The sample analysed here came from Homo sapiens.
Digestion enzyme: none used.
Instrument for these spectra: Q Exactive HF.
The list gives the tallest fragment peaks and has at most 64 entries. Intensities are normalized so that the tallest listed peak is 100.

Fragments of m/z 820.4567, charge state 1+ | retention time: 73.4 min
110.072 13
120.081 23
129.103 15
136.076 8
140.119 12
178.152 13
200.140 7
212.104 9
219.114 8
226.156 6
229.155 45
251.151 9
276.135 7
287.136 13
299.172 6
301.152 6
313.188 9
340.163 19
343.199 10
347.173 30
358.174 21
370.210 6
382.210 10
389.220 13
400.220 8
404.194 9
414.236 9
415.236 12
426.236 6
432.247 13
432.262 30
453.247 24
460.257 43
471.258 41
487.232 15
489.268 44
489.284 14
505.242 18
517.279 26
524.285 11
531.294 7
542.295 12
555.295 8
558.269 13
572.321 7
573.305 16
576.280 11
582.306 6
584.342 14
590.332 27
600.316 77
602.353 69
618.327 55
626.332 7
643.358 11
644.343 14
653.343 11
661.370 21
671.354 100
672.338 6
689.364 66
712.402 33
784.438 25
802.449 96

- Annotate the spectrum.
  432.247 [y5], 489.268 [y6], 602.353 [y7], 219.114 [b2], 389.220 [b4], 460.257 [b5], 517.279 [b6], 618.327 [b7], 689.364 [b8], 343.199 [y4-H2O], 414.236 [y5-H2O], 471.258 [y6-H2O], 584.342 [y7-H2O], 600.316 [b7-H2O], 671.354 [b8-H2O], 432.262 [a5], 489.284 [a6], 590.332 [a7], 661.370 [a8], 802.449 [p-H2O], 287.136 [int GAGT], 299.172 [int LGAG], 301.152 [int AGTA], 313.188 [int ALGA], 120.081 [imm F]

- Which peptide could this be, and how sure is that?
  FALGAGTAL (99%)

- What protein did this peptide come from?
  NADPH-dependent 3-demethoxyubiquinone 3-hydroxylase, mitochondrial (COQ7, Q99807), residues 120 to 128.

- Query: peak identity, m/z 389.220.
  Assignment for m/z 389.220: b4, i.e. the first 4 residues (FALG), charge 1+.

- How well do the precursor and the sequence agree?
  The m/z should be 820.4563 in theory, so the error is +0.5 ppm.